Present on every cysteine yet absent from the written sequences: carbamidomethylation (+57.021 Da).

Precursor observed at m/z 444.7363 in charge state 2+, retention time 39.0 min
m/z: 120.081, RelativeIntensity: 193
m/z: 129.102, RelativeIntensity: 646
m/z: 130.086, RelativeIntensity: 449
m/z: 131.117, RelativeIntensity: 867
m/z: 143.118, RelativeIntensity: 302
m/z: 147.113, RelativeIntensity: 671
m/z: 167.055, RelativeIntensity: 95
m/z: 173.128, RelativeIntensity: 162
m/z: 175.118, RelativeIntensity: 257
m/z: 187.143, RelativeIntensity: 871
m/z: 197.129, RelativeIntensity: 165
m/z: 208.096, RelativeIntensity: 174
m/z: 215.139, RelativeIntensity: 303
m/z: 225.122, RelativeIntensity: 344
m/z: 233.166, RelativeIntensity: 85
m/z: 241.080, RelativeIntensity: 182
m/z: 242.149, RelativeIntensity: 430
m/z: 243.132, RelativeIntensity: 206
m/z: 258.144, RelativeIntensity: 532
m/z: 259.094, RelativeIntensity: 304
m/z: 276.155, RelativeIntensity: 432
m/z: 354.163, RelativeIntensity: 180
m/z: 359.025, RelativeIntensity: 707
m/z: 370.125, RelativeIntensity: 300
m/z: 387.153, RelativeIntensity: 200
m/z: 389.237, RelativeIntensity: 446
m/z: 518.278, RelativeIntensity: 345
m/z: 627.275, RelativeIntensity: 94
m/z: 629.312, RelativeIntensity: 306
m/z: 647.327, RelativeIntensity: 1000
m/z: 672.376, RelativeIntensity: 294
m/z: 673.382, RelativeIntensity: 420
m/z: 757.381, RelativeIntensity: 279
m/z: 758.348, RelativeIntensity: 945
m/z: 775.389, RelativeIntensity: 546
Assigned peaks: 129.10 y1-H2O, 130.09 y1-NH3, 147.11 y1, 215.14 int EL-CO, 225.12 b2-NH3, 241.08 int EE-H2O, 242.15 b2, 243.13 int EL, 258.14 y2-H2O, 259.09 int EE, 276.16 y2, 354.16 b3-NH3, 389.24 y3, 518.28 y4, 629.31 y5-H2O, 647.33 y5, 757.38 y6-H2O, 758.35 y6-NH3, 775.39 y6
Peptide: LQEELEK 99%
Modifications: none; Molecular formula: C38H65N9O15; Calculated mass: 887.4600 Da; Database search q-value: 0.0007; Observed mass: 887.458 Da

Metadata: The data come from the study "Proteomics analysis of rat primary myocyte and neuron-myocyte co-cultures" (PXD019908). The sample is from Rattus norvegicus. The protease used was trypsin. Note that the instrument was Q Exactive.